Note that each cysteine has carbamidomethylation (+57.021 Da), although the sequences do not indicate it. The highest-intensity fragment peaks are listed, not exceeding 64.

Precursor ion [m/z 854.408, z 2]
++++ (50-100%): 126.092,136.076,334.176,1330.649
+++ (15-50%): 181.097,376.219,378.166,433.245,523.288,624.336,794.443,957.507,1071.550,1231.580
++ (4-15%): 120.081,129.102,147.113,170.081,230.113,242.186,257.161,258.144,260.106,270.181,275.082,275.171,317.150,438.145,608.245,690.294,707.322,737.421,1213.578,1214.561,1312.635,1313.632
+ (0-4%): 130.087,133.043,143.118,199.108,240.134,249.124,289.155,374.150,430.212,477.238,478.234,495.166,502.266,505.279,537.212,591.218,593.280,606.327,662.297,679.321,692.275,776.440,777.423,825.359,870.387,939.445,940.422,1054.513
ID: YK(mal)VCNYGLTFTQK
Confidence in the match: 0.99
Modified residues: malonylation on K2
Share of listed intensity explained: 72%
Cleavages seen: 11 of 12
Protein: Non-selective voltage-gated ion channel VDAC3 (Vdac3, Q60931)
Position in protein: 62-74
Precursor neutral mass: 1706.801 Da
Order not fixed by the main ion series: Y1-K2
Ions assigned:
- y1, 147.113
- y2, 275.171
- y3, 376.219
- y4, 523.288
- y5, 624.336
- y6, 737.421
- y7, 794.443
- y8, 957.507
- y9, 1071.550
- y10, 1231.580
- y11, 1330.649
- b2, 378.166
- b3, 477.238
- y1-H2O, 129.102
- y1-NH3, 130.087
- y2-H2O, 257.161
- y2-NH3, 258.144
- y4-H2O, 505.279
- y5-H2O, 606.327
- y7-NH3, 777.423
- y9-NH3, 1054.513
- y10-H2O, 1213.578
- y10-NH3, 1214.561
- y11-H2O, 1312.635
- y11-NH3, 1313.632
- internal TQ, 230.113
- internal TF, 249.124
- internal VC, 260.106
- internal CN, 275.082
- internal YGL, 334.176
- internal VCN, 374.150
- internal CNY, 438.145
- internal TFTQ, 478.234
- internal CNYG, 495.166
- internal VCNY, 537.212
- imm F, 120.081
- imm C(cam), 133.043
- imm Y, 136.076

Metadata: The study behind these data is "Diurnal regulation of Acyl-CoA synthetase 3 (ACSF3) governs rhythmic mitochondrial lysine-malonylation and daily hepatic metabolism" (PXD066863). The sample comes from Mus musculus. The study asks how the mitochondrial enzyme ACSF3 drives daily rhythms of protein lysine malonylation and hepatic metabolism. Livers from control shRNA and Acsf3 knockdown mice were collected around the clock, spiked with a common heavy SILAC liver reference, and malonylated peptides were enriched and quantified. Recorded for this sample: material: liver; genotype: Acsf3 knockdown (sh-Acsf3); time: 21 hour; extract: anti-malonyl-lysine antibody enrichment; spike-in: heavy SILAC liver reference mix. Digestion: trypsin. The spectra come from Orbitrap Exploris 480, and fragmentation was by HCD.